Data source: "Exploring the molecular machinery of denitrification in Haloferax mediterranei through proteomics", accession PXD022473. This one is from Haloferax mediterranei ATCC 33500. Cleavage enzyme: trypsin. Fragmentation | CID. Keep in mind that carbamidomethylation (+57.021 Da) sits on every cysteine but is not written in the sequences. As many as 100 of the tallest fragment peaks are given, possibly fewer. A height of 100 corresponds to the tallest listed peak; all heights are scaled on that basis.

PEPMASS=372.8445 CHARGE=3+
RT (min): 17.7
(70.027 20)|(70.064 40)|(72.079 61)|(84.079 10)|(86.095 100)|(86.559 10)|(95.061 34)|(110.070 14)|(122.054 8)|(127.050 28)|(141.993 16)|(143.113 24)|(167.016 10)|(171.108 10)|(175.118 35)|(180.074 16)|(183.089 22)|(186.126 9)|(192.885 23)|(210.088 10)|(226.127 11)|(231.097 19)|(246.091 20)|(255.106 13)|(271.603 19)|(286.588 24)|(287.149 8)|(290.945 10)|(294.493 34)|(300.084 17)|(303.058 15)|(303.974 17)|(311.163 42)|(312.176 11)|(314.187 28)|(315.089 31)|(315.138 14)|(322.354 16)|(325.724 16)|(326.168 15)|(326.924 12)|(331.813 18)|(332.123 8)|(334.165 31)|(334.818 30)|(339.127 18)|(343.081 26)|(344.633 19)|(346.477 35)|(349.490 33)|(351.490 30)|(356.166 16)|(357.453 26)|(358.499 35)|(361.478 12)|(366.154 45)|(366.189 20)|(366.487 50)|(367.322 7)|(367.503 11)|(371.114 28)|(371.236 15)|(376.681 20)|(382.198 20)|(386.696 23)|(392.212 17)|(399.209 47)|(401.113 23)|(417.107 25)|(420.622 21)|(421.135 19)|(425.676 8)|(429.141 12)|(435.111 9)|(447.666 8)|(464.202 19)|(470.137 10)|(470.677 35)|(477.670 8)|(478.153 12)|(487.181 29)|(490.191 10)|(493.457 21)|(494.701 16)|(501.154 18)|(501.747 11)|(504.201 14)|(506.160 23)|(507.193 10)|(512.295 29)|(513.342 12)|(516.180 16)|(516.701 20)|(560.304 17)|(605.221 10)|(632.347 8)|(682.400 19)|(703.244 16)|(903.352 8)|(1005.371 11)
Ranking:
1. N[Deamidated]GM[Oxidation]DAVISHR (0.50)
Neutral mass: 1115.512 Da
Fragment assignments: 72.079 (Imm-V) | 86.095 (Imm-L/I) | 110.070 (Imm-H) | 175.118 (y1) | 312.176 (y2) | 399.209 (y3) | 417.107 (b4-H2O) | 435.111 (b4) | 506.160 (b5) | 512.295 (y4) | 605.221 (b6) | 682.400 (y6)